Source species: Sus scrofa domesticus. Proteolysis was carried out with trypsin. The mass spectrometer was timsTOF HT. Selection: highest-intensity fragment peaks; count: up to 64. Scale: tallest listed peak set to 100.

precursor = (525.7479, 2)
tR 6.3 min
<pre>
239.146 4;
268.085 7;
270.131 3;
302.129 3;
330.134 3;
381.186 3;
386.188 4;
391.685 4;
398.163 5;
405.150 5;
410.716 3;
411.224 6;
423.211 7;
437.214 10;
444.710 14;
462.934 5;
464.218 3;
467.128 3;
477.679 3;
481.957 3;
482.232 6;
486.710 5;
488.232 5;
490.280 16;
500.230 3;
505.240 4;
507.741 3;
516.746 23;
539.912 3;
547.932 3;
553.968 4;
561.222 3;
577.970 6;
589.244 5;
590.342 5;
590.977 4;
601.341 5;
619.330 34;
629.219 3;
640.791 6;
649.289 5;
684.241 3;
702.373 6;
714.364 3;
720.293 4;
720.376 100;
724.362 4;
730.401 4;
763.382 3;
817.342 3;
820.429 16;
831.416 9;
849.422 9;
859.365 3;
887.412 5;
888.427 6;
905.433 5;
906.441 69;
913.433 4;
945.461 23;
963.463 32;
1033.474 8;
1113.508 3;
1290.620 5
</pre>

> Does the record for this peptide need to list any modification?
No, nothing to report.

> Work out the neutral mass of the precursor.
Take the m/z, subtract 1.00728, multiply what remains by 2, and you get 1049.481 Da.

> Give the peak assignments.
y4	490.280
y5	619.330
y6	720.376
y7	849.422
y8	906.441
y9	963.463
y9++	482.232
b6	561.222
y6-H2O	702.373
y7-H2O	831.416
y8-H2O	888.427
y9-H2O	945.461
parent-H2O++	516.746

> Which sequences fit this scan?
  SGGETEETLK [0.99]